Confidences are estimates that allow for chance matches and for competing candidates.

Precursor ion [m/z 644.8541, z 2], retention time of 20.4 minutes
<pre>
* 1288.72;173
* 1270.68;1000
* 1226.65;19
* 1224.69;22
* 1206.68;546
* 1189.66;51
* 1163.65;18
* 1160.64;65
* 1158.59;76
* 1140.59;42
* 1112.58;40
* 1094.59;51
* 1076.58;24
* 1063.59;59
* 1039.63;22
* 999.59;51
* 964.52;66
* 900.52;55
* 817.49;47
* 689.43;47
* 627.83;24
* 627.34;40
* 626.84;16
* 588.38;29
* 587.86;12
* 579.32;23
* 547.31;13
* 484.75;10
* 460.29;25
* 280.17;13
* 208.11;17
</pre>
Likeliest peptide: QPVM[+15.9949]QTKRTAL, 99%
PTMs: oxidation on M4
Mass error: -2.5 ppm
Bond coverage: 8 of 10
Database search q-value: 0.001
Protein's organism: Homo sapiens
Annotation: {"b2-H2O+": 208.11, "y4+": 460.29, "b8-NH3++": 484.75, "b10++": 579.32, "y5+": 588.38, "y6+": 689.43, "y7+": 817.49, "y8+": 964.52, "y9-CH4SO+": 999.59, "y9+": 1063.59, "b10-NH3+": 1140.59, "y10+": 1160.64}

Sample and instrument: The material is from Homo sapiens. Keep in mind that nobody digested this sample with a protease before measuring it. The data come from Q Exactive.